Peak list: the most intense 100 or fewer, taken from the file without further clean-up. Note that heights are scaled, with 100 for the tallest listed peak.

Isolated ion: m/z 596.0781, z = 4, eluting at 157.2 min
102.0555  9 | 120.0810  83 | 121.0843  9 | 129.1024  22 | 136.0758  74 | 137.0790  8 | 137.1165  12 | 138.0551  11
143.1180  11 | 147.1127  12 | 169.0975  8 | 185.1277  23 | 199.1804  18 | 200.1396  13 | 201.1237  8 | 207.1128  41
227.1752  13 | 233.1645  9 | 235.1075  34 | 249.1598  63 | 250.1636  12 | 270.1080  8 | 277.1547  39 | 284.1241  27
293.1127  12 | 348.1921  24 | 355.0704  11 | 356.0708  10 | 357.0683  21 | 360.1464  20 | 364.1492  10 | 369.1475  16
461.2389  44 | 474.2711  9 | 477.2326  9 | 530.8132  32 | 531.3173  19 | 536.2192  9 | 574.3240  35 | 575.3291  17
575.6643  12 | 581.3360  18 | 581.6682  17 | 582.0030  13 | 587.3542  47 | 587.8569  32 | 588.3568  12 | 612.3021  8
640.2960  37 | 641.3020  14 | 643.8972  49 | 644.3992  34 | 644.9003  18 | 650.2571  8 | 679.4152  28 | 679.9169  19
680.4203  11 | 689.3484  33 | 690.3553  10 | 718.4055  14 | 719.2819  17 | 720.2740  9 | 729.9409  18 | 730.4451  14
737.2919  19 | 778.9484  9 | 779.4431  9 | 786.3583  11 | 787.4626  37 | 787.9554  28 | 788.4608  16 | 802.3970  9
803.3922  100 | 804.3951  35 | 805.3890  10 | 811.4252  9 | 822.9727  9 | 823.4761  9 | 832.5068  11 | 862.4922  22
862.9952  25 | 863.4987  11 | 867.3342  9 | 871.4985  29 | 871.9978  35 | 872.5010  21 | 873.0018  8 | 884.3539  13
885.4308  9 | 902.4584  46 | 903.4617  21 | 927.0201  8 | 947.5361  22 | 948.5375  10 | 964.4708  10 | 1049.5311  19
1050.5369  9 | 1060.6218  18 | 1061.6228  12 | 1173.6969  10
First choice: LYAYEPADTALLLDNMKKALK
Reliability: very strong
Also possible: none
Mods: none; Precursor error: +5.1 ppm; Bond coverage: 12 of 20; Order taken from the database: L1-Y2, Y4-E5, A7-D8, N15-L20
Fragment assignments: immonium E = 102.0555; y1-H2O = 129.1024; immonium Y = 136.0758; immonium Y isotope = 137.0790; y1 = 147.1127; a2 = 249.1598; a2 isotope = 250.1636; b2 = 277.1547; internal PAD = 284.1241; b3 = 348.1921; internal AYE = 364.1492; y8++ = 474.2711; y9++ = 530.8132; y9++ isotope = 531.3173; y16+++ = 581.3360; y16+++ isotope = 581.6682; y16+++ 2nd isotope = 582.0030; y10++ = 587.3542; y10++ isotope = 587.8569; y10++ 2nd isotope = 588.3568; a5 = 612.3021; b5 = 640.2960; b5 isotope = 641.3020; y11++ = 643.8972; y11++ isotope = 644.3992; y11++ 2nd isotope = 644.9003; y12++ = 679.4152; y12++ isotope = 679.9169; y12++ 2nd isotope = 680.4203; y13++ = 729.9409; y13++ isotope = 730.4451; y14-NH3++ = 778.9484; y14-NH3++ isotope = 779.4431; y15++ = 822.9727; y15++ isotope = 823.4761; y7 = 832.5068; y16-H2O++ = 862.4922; y16-H2O++ isotope = 862.9952; y16-H2O++ 2nd isotope = 863.4987; y16++ = 871.4985; y16++ isotope = 871.9978; y16++ 2nd isotope = 872.5010; y16++ 3rd isotope = 873.0018; y17-H2O++ = 927.0201; y8 = 947.5361; y8 isotope = 948.5375; y9 = 1060.6218; y9 isotope = 1061.6228; y10 = 1173.6969

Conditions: Species sampled: Homo sapiens. Sample conditions: material: prostate tissue, FFPE radical prostatectomy; extract: whole cell protein extract, FASP digest; method: super-SILAC spike-in, SAX fractionation, Q Exactive. Protein cleavage by trypsin. Precursor fragmentation: HCD.